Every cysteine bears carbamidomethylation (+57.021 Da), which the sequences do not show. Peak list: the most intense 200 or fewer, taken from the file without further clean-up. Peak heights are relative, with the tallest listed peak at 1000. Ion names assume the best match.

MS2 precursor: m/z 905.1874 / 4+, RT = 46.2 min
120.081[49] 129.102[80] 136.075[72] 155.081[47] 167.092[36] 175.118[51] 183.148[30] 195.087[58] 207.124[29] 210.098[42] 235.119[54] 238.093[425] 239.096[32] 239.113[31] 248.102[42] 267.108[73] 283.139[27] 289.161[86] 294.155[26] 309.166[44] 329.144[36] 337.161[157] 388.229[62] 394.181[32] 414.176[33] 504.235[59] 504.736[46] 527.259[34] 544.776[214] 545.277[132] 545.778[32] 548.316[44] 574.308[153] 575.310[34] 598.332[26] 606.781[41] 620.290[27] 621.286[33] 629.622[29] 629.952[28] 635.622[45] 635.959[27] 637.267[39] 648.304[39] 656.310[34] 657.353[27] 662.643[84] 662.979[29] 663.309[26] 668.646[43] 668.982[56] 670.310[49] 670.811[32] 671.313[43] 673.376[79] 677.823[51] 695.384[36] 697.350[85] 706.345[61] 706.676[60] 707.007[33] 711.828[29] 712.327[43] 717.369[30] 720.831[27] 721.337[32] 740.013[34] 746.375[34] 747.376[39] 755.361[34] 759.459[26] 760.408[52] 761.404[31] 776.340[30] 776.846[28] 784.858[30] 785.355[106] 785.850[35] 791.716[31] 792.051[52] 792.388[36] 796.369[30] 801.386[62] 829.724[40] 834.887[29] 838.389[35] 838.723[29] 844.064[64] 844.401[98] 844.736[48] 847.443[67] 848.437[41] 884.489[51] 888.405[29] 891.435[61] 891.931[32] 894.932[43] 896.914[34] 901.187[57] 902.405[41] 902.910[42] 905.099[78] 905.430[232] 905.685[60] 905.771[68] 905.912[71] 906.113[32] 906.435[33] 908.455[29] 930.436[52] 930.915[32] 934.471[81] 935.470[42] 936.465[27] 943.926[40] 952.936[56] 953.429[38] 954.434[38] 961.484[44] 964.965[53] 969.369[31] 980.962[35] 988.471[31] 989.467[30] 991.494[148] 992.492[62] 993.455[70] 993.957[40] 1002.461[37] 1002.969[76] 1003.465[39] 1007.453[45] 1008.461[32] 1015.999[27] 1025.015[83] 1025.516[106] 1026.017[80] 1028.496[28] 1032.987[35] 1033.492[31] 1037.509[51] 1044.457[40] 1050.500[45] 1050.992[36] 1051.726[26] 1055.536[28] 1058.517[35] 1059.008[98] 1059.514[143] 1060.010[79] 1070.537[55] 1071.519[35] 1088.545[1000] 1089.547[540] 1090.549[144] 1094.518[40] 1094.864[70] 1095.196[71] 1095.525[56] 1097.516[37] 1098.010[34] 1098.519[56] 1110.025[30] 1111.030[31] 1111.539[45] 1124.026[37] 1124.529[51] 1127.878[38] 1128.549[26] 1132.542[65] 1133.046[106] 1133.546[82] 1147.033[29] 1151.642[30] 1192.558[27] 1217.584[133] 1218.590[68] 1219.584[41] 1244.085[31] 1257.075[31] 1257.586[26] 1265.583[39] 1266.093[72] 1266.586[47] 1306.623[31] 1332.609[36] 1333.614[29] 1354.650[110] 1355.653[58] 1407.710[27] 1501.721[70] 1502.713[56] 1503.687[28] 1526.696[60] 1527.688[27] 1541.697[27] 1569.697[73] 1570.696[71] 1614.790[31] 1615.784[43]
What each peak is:
175.118	y_1 +R
289.161	y_3 +GG
388.229	y_4 +V
574.308	y_5 +W
673.376	y_6 +V
760.408	y_7 +S
847.443	y_8 +S
934.471	y_9 +S
991.494	y_10 +G
1088.545	y_11 +P
544.776	y_11++
1217.584	y_12 +E
1354.650	y_13 +H
677.823	y_13++
1501.721	y_14 +F
1614.790	y_15 +L
1025.015	y_19++
1094.518	y_30+++
238.093	b_2 +(+43.01)-GH
337.161	b_3 +V
394.181	b_4 +G
637.267	b_6 +QD
1007.453	b_9 +RVD
504.235	b_9++
670.310	b_12++ +FGQ
720.831	b_13++ +T
1569.697	b_14 +E
785.355	b_14++
902.405	b_16++ +PH
952.936	b_17++ +T
635.622	b_17+++
1002.461	b_18++ +V
668.646	b_18+++
1059.008	b_19++ +L
706.345	b_19+++
1132.542	b_20++ +F
755.361	b_20+++
1265.583	b_22++ +HE
844.064	b_22+++
1070.537	y_11-H2O
1071.519	y_11-NH3
776.340	b_7-NH3
711.828	b_13-H2O++
943.926	b_17-H2O++
993.455	b_18-H2O++
1050.500	b_19-NH3++
1124.026	b_20-NH3++
1192.558	b_21-NH3++
1257.075	b_22-NH3++
210.098	a_2
309.166	a_3
1541.697	a_14
155.081	int(PG)
207.124	int(PH-CO)
235.119	int(PH)
239.113	int(HT)
267.108	int(HE)
294.155	int(HVG)
329.144	int(PGSS)
414.176	int(FHE)
527.259	int(LFHE)
548.316	int(PHTVL)
695.384	int(PHTVLF)
120.081	F immonium
239.096	b_2 isotope
504.736	b_9++ isotope
545.277	y_11++ isotope
545.778	y_11++ 2nd isotope
575.310	y_5 isotope
635.959	b_17+++ isotope
668.982	b_18+++ isotope
670.811	b_12++ isotope
671.313	b_12++ 2nd isotope
706.676	b_19+++ isotope
707.007	b_19+++ 2nd isotope
712.327	b_13-H2O++ isotope
721.337	b_13++ isotope
785.850	b_14++ isotope
844.401	b_22+++ isotope
844.736	b_22+++ 2nd isotope
902.910	b_16++ isotope
935.470	y_9 isotope
936.465	y_9 2nd isotope
953.429	b_17++ isotope
992.492	y_10 isotope
993.957	b_18-H2O++ isotope
1002.969	b_18++ isotope
1003.465	b_18++ 2nd isotope
1008.461	b_9 isotope
1025.516	y_19++ isotope
1026.017	y_19++ 2nd isotope
1059.514	b_19++ isotope
1060.010	b_19++ 2nd isotope
1089.547	y_11 isotope
1090.549	y_11 2nd isotope
1124.529	b_20-NH3++ isotope
1133.046	b_20++ isotope
1133.546	b_20++ 2nd isotope
1218.590	y_12 isotope
1219.584	y_12 2nd isotope
1257.586	b_22-NH3++ isotope
1266.093	b_22++ isotope
1266.586	b_22++ 2nd isotope
1355.653	y_13 isotope
1502.713	y_14 isotope
1570.696	b_14 isotope
1615.784	y_15 isotope
Plausible peptides:
  (+43.01)-GHVGQDRVDFGQTEPHTVLFHEPGSSSVWVGGR | firm, 99%
Modified residues: carbamylation on the N-terminus | Cleavages seen: 24 of 32 | Protein match: Semaphorin-7A (SEMA7A, O75326) | Residues: 60-92 | Taxon: Homo sapiens | Neutral mass: 3616.720 Da

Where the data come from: Organism: Homo sapiens. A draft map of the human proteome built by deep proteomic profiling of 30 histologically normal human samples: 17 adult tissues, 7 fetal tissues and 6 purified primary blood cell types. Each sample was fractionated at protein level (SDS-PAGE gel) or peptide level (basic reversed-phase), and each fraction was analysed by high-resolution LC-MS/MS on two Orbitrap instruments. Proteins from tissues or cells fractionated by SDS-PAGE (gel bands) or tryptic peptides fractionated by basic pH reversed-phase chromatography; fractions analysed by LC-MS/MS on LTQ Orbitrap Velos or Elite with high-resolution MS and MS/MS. Experimental condition: clinical group: histologically normal; time: fetal; material: testis; extract: basic reversed-phase peptide fractionation; method: basic reversed-phase fractionation, LTQ Orbitrap Elite; fraction: 12. The digestion used trypsin. Acquired with HCD fragmentation.